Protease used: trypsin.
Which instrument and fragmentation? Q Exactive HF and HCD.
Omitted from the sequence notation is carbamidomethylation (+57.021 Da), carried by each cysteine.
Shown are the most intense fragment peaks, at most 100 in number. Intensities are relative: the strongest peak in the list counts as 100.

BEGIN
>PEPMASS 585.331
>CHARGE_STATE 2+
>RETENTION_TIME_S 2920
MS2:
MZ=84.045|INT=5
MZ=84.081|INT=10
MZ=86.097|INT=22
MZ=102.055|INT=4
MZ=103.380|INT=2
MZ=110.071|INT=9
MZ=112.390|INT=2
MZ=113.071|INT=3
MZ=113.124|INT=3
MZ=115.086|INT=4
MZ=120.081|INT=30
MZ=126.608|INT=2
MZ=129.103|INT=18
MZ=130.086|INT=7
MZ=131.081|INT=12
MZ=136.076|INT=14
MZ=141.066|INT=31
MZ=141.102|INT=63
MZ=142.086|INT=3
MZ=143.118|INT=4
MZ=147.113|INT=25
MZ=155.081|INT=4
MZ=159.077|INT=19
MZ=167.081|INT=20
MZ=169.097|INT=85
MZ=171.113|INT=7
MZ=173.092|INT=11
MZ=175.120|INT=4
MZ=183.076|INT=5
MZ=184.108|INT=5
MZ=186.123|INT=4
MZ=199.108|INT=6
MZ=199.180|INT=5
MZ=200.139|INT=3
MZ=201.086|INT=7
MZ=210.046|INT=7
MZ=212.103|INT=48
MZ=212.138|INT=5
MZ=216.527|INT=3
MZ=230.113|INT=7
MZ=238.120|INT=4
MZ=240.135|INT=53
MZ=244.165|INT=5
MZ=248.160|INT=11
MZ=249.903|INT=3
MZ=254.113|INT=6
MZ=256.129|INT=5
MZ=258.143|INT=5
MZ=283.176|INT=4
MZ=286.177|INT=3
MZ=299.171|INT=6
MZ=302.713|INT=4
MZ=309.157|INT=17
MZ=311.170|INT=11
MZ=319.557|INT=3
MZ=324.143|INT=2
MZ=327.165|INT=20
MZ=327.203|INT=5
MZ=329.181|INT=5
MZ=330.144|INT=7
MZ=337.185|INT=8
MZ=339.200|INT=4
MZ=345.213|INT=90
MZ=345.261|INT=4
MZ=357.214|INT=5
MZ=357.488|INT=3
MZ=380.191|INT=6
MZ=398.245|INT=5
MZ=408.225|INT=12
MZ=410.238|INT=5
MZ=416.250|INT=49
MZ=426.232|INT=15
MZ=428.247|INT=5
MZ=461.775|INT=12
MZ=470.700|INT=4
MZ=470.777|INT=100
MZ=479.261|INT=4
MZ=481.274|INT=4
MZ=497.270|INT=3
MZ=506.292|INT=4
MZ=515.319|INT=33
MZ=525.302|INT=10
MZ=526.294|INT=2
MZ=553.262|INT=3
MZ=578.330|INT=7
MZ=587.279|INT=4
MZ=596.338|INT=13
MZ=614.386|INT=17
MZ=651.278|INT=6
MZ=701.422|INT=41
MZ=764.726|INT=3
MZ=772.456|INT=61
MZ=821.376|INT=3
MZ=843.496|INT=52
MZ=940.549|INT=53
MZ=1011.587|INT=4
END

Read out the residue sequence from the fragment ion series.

The precursor's neutral mass is 1168.647 Da, given m/z 585.331 and charge 2+.

The y series is read from the C-terminus and starts from water plus a proton (19.018):
y1 147.113: +128.095 = K
y2 248.160: +101.047 = T
y3 345.213: +97.053 = P
y4 416.250: +71.037 = A
y5 515.319: +99.069 = V
y6 614.386: +99.067 = V
y7 701.422: +87.036 = S
y8 772.456: +71.034 = A
y9 843.496: +71.040 = A
y10 940.549: +97.053 = P
y11 1011.587: +71.038 = A
Last y -> MH+ (whole peptide): 158.07 = tentatively A + S, or G + T, order unknown

b ions read from the N-terminal end; the starting point is a proton (1.007):
b2 159.077: +158.070 = tentatively A + S, or G + T, order unknown
b3 230.113: +71.036 = A
b4 327.165: +97.052 = P

The steps fix [158.070 Da]APAASVVAPTK, where a mass stands for residues that they leave open.

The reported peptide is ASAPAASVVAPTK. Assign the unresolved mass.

Gap 158.070 -> AS (158.069)
Calculated mass 1168.645 Da; observed 1168.647 Da.

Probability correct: 0.99
Interpreted peaks: 470.777 (y10^2); 345.213 (y3); 169.097 (AP internal); 141.102 (AP-CO internal); 772.456 (y8); 240.135 (APA internal); 940.549 (y10); 843.496 (y9); 416.250 (y4); 212.103 (b3-H2O); 701.422 (y7); 515.319 (y5); 141.066 (b2-H2O); 147.113 (y1); 327.165 (b4); 159.077 (b2); 129.103 (y1-H2O); 309.157 (b4-H2O); 614.386 (y6); 426.232 (PAASV internal); 131.081 (a2); 461.775 (y10-H2O^2); 311.170 (APAA internal); 248.160 (y2); 525.302 (PAASVV internal); 84.081 (K-NH3 immonium); 171.113 (VA internal); 130.086 (y1-NH3); 230.113 (b3); 380.191 (b5-H2O); 199.108 (PT internal); 299.171 (a4); 398.245 (y4-H2O); 327.203 (y3-H2O); 258.143 (ASV internal); 357.214 (ASVV internal); 329.181 (AASV internal); 256.129 (SAP internal); 1011.587 (y11); 238.120 (SAP-H2O internal); 506.292 (y11^2); 143.118 (VA-CO internal); 286.177 (SVV internal)